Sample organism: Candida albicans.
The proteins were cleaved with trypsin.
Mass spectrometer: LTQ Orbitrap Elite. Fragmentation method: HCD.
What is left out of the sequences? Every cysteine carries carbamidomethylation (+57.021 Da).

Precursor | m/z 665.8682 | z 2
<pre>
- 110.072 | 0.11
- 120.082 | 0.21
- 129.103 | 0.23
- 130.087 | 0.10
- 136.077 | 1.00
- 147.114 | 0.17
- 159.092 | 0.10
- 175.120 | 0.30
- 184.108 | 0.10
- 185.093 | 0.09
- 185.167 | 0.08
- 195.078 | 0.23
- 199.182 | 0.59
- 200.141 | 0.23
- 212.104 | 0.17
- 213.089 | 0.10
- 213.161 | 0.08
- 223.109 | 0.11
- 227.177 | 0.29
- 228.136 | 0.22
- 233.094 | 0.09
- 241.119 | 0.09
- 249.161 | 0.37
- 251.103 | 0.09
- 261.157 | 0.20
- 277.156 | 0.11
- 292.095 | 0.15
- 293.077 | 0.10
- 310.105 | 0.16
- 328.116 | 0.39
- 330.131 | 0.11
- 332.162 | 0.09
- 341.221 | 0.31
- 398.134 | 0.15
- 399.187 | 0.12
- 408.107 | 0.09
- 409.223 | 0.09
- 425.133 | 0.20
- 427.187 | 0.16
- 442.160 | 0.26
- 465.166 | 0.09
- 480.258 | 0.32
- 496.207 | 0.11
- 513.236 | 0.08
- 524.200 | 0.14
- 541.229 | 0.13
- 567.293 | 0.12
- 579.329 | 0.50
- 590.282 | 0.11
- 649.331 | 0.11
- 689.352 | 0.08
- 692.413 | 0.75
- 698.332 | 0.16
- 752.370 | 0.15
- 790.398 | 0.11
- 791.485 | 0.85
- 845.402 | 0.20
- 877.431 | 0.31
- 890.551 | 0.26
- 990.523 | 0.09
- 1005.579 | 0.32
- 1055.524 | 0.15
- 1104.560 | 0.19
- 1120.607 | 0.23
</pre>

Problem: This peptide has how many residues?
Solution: A total of 12 residues.

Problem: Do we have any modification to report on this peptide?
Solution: No, there is none to report.

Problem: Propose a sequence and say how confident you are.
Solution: LLNLSTVDDVNK
Est. probability: 0.99

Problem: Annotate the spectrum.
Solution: y1-H2O = 129.103; y1-NH3 = 130.087; y1 = 147.114; a2 = 199.182; b2 = 227.177; y2 = 261.157; b3 = 341.221; y5 = 590.282; y6 = 689.352; y7 = 790.398; y8 = 877.431; y9 = 990.523; y10 = 1104.560
Looks chimeric with: NPDDVVIVAAYR [z=2] - y1 = 175.120; b2 = 212.104; y3 = 409.223; b4 = 442.160; y4 = 480.258; b5 = 541.229; y5 = 579.329; y6 = 692.413; y7 = 791.485; y8 = 890.551; y9 = 1005.579; y10 = 1120.607